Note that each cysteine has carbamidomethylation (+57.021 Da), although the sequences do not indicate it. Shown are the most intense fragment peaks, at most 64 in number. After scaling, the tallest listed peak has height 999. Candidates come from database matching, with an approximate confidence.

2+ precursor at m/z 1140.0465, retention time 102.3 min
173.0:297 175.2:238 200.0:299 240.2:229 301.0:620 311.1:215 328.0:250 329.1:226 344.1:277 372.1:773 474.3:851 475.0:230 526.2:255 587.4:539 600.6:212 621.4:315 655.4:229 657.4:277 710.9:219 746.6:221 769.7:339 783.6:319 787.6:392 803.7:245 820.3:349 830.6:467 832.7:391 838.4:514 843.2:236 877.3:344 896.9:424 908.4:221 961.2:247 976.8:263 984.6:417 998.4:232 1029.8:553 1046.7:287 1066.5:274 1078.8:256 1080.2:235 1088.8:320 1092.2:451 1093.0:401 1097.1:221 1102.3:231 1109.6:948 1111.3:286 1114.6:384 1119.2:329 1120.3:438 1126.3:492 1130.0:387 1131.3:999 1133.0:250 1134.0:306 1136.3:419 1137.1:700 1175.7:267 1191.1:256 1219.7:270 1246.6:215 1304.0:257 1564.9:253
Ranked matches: {"[+43.0058]-EQAQSQPAGGGGFLSSIFGGGQR": "tentative"}
Neutral mass: 2278.078 Da
Assignments:
mz,ion
173.0,b1
175.2,y1
301.0,b2
344.1,a3
372.1,b3
474.3,y5
587.4,b5
621.4,y6
908.4,y9
1111.3,b12
1131.3,precursor-H2O 2+
1564.9,y17

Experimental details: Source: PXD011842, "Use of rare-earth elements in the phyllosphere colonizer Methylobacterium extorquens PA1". The biological material was derived from Methylorubrum extorquens PA1. The peptides result from digestion with trypsin. For these measurements the instrument was Orbitrap Fusion and fragmentation was done by HCD. MS2 resolution: low (0.5 m/z tolerance).